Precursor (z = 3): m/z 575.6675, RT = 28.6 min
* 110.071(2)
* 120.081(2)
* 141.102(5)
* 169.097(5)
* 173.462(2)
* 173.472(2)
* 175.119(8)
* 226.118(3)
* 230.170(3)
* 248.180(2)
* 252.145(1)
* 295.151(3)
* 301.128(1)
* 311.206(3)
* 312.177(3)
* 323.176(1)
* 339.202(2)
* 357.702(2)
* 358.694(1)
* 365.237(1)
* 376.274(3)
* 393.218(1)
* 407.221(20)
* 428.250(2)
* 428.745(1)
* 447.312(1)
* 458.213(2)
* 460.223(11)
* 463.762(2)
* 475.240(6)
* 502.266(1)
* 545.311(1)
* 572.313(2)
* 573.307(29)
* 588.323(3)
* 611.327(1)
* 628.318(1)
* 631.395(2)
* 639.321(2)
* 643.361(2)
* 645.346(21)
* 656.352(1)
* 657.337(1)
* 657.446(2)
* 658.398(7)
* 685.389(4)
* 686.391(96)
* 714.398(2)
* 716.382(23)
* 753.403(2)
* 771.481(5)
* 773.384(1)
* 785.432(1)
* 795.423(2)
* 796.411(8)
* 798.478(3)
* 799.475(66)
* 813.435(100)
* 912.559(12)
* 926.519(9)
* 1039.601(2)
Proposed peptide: [TMT6plex]-DDLLILPAGIYHR
Estimated probability: 0.99
Next best: none
Mods: a TMT 6/10/11-plex tag on the N-terminus
Theoretical neutral mass: 1723.9824 Da
Bond coverage: 11 of 12
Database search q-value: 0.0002
Protein's organism: Chaetomium thermophilum
Measured neutral mass: 1723.981 Da
Residues whose order the peaks leave open: D1-D2
What each peak is:
mz,ion
175.12,y1
312.18,y2
475.24,y3
588.32,y4
645.35,y5
323.18,y5++
716.38,y6
358.69,y6++
813.44,y7
407.22,y7++
926.52,y8
463.76,y8++
1039.60,y9
460.22,b2
573.31,b3
686.39,b4
799.48,b5
912.56,b6
295.15,y2-NH3
458.21,y3-NH3
628.32,y5-NH3
796.41,y7-NH3
545.31,a3
658.40,a4
771.48,a5
141.10,internal-PA-CO
169.10,internal-PA
226.12,internal-PAG
301.13,internal-YH
339.20,internal-LPAG
502.27,internal-PAGIY
639.32,internal-PAGIYH
110.07,imm(H)
230.17,intact tag

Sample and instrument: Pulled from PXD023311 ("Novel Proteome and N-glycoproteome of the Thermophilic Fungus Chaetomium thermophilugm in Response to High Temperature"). Material from Thermochaetoides thermophila was analysed. Recorded for this sample: strain: CGMCC 3.17990; material: mycelium; medium: CCM medium; time: 3 days growth; temperature: 30, 50 and 55 °C mixed in one TMT set; fraction: 9. For digestion, trypsin was used. Recorded with HCD fragmentation (instrument: Q Exactive Plus).